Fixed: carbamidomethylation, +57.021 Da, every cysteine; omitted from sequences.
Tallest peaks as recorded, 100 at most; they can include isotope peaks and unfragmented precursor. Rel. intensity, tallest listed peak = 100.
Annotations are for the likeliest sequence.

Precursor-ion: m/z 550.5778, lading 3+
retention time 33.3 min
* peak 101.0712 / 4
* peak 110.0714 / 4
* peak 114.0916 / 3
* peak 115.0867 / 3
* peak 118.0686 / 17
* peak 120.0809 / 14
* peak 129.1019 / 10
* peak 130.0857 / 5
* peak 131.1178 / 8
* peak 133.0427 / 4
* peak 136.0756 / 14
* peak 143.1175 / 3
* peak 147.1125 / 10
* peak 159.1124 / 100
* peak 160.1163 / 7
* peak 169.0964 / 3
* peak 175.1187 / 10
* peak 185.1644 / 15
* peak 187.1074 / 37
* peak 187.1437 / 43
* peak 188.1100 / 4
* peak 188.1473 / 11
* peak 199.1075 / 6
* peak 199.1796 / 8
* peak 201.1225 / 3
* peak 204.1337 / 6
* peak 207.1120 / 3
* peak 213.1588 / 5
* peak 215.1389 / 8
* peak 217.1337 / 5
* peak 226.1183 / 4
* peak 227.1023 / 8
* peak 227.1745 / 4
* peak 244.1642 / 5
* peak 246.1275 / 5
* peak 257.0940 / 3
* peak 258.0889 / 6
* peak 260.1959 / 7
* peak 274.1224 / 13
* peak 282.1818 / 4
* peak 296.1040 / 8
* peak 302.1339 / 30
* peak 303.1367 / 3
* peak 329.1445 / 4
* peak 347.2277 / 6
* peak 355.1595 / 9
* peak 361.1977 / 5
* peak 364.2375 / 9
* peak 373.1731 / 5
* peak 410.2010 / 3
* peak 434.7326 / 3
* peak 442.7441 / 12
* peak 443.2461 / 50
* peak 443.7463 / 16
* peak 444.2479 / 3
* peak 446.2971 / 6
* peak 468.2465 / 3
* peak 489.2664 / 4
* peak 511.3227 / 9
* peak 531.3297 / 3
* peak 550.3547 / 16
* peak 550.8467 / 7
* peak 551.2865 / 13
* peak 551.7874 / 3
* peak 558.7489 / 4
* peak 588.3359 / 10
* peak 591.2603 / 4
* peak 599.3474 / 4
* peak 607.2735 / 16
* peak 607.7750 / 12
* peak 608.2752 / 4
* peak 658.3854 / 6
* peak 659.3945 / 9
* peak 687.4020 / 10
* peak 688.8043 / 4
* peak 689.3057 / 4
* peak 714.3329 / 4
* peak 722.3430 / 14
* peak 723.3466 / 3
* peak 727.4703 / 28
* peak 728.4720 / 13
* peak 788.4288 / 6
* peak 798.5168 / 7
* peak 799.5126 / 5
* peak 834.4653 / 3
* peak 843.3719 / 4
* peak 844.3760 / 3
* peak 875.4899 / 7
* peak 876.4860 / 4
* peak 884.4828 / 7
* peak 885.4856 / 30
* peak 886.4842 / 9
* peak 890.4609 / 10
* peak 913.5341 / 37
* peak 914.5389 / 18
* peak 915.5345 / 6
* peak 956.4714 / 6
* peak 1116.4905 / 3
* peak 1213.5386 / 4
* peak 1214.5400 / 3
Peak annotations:
175.1187,y1
361.1977,y2
714.3329,y5
843.3719,y6
1116.4905,y8
558.7489,y8^2
1213.5386,y9
607.2735,y9^2
688.8043,y10^2
274.1224,b2
246.1275,a2
110.0714,imm(H)
133.0427,imm(C(cam))
136.0756,imm(Y)
607.7750,y9^2 isotope
608.2752,y9^2 2nd isotope
689.3057,y10^2 isotope
844.3760,y6 isotope
1214.5400,y9 isotope
Top candidate: ICYPCIESHEWR (prob. 0.90)
Modifications: only the fixed ones | Error: -0.6 ppm | Matched intensity: 12% | Bond coverage: 7 of 11 | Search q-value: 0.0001 | Observed mass: 1648.712 Da | Stretches of unproven order: I1-C2, C5-I6, S8-E10

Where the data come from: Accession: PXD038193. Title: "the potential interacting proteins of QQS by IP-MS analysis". The material is from Arabidopsis thaliana. The sample: material: anthers; time: flower stage 12-15; genotype: QQS overexpression (35S:QQS-GFP); extract: anti-GFP immunoprecipitation. Proteolysis: trypsin. The instrument was LTQ, and the fragmentation method was HCD.